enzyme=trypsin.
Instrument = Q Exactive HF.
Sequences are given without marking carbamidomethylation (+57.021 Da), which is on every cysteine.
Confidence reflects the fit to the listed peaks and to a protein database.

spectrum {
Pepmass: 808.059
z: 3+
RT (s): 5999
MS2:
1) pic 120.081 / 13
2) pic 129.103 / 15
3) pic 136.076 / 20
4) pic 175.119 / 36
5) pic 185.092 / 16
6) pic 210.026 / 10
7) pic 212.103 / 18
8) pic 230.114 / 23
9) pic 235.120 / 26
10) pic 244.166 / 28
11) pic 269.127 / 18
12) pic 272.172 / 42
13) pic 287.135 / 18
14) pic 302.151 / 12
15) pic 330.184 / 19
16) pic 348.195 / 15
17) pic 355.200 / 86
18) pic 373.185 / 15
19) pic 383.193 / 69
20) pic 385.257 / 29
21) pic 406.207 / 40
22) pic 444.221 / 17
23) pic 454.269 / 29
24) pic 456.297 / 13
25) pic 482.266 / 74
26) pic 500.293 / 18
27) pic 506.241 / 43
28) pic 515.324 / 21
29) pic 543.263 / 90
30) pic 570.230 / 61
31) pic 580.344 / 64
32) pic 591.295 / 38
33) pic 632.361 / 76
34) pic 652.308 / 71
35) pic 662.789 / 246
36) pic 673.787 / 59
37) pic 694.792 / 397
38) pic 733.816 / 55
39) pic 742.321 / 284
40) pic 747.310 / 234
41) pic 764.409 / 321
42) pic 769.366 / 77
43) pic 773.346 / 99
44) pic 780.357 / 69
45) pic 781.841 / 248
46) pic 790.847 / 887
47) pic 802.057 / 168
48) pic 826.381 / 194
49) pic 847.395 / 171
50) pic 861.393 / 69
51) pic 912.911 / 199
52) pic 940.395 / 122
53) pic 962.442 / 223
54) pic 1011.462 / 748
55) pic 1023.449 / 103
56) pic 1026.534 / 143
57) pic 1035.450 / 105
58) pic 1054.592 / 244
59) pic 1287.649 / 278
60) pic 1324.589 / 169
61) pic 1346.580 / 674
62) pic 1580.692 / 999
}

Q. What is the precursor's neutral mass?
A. In daltons, 2421.155, from (m/z − 1.00728) × 3.

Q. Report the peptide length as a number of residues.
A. A total of 23 residues.

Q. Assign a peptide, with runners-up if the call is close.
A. QTGIVVMLPHGYDGQGPEHSSGR, near certain

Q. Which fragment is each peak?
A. {"136.076": "Y immonium", "175.119": "y1", "212.103": "b2-H2O", "230.114": "b2", "235.120": "int(PH)", "269.127": "b3-H2O", "287.135": "b3", "302.151": "y3-NH3", "330.184": "int(VVM)", "383.193": "b4-NH3", "406.207": "y4", "482.266": "b5-NH3", "506.241": "y10++", "543.263": "y5", "570.230": "int(PHGYD)", "580.344": "b6-H2O", "673.787": "y13++", "733.816": "y14-NH3++", "742.321": "y14++", "769.366": "y7", "781.841": "y15-H2O++", "790.847": "y15++", "802.057": "prec-H2O+++", "826.381": "y8", "847.395": "y16++", "912.911": "y17++", "962.442": "y18++", "1011.462": "y10", "1346.580": "y13", "1580.692": "y15"}